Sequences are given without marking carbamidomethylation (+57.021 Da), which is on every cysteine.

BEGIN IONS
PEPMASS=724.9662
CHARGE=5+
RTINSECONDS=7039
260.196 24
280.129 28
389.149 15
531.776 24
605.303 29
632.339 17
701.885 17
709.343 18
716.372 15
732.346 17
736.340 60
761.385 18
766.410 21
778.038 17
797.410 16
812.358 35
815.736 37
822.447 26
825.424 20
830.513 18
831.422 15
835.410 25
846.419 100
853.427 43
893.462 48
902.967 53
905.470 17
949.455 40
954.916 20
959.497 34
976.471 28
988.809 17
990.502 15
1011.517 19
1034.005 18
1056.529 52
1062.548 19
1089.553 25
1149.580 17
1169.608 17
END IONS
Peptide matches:
1. SRTPYMVNLLLAGHSSNEGPALYHMDYLAALSK picked at isotope +1 - probable, 85%
Mods: none | Elemental formula: C161H251N43O48S2 | Calculated monoisotopic mass: 3618.7963 Da | Bonds covered: 10 of 32 | Protein: Proteasome subunit beta (NEMVEDRAFT_v1g193516, A7STW4) | Taxon: Nematostella vectensis | Observed mass: 3619.795 Da (M+1 peak) | Order taken from the database: S1-Y5, A12-H14, S15-E18, G19-H24, M25-K33
What each peak is: b6 = 736.340 | y24^3+ = 853.427 | b8 = 949.455 | y23^3+ = 815.736 | b5 = 605.303 | b21-H2O^2+ = 1089.553 | b7 = 835.410 | b9^2+ = 531.776 | y15^2+ = 825.424 | b9 = 1062.548 | y9 = 1011.517 | y19^2+ = 1034.005 | y22^3+ = 778.038

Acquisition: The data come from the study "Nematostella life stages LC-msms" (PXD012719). Species: Nematostella vectensis. Proteolysis: trypsin. Acquisition details: instrument Q Exactive, fragmentation HCD.